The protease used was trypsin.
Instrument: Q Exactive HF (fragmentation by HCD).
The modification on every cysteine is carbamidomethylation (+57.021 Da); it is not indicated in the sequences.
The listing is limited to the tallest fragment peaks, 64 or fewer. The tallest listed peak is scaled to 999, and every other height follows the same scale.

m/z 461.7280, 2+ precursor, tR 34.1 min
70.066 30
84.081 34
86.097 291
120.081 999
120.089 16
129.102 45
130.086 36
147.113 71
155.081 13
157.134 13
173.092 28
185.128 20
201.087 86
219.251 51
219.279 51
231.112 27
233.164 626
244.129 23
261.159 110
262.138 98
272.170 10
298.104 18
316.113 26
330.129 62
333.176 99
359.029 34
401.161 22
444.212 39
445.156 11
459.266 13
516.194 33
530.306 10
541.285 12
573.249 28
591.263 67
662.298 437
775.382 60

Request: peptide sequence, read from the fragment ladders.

Precursor m/z 461.7280, charge 2+, neutral mass 921.441 Da.

Starting from water plus a proton (19.018), the y series reads from the C-terminus:
y1 147.113: +128.095 = K
y2 262.138: +115.025 = D
y3 333.176: +71.038 = A
y5 591.263: +258.087 = a gap consistent with E + E
y6 662.298: +71.035 = A
y7 775.382: +113.084 = L/I
Gap between the last y ion and the whole peptide (MH+): 147.07 = F

So far the sequence reads FLA[258.087]ADK, with masses in place of the unread parts. L is written for L/I.

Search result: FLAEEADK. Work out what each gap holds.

258.087 Da is EE, whose residues add up to 258.085.
Its calculated mass is 921.444 Da, and the precursor gives 921.441.

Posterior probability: 99%
Interpreted peaks: {"imm(K-NH3)": 84.08, "imm(L/I)": 86.10, "imm(F)": 120.08, "y1-H2O+": 129.10, "y1-NH3+": 130.09, "y1+": 147.11, "internal LA-CO": 157.13, "internal AE-CO": 173.09, "internal LA": 185.13, "internal AE": 201.09, "a2+": 233.16, "y2-H2O+": 244.13, "b2+": 261.16, "y2+": 262.14, "internal EAD-H2O": 298.10, "internal EAD": 316.11, "internal AEE": 330.13, "y3+": 333.18, "y4-H2O+": 444.21, "internal EEAD": 445.16, "y5-H2O+": 573.25, "y5+": 591.26, "y6+": 662.30, "y7+": 775.38}